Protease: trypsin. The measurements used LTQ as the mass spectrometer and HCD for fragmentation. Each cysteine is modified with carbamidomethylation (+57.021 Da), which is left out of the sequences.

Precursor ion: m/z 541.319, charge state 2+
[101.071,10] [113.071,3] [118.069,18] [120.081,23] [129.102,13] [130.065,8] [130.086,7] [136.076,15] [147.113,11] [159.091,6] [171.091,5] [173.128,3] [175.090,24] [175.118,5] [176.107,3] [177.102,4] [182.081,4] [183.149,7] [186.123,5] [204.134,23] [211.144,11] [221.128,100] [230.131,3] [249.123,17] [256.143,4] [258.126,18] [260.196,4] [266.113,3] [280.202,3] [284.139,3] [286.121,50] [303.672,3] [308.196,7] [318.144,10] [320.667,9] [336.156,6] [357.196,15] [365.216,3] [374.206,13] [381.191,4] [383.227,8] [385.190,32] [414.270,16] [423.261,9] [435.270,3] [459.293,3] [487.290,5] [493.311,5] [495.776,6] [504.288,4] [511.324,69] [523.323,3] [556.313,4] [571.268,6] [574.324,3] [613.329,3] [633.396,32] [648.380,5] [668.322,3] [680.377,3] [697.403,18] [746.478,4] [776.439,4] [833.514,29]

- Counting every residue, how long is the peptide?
  The peptide is 9 residues long.

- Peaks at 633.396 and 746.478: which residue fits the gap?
  That is a gap of 113.082, so it matches leucine or isoleucine (L/I) (residue mass 113.084).

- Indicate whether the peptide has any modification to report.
  No, none.

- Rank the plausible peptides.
  - TFSLPLYLK, 99%

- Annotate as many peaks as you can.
  a(2) 221.128
y(5) 633.396
y(7) 833.514
Imm-F 120.081
b(2) 249.123
Imm-Y 136.076
y(1)-H2O 129.102
int PLY 374.206
y(1) 147.113
b(3)-H2O 318.144
y(3) 423.261
y(1)-NH3 130.086
b(3) 336.156
int LPLY 487.290
y(6) 746.478
y(2) 260.196

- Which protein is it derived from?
  DUF1216 domain-containing protein (At5g61720, A0A178UDU7), residues 25 to 33 (shared; other genes: 2).

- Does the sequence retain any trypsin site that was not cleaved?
  None.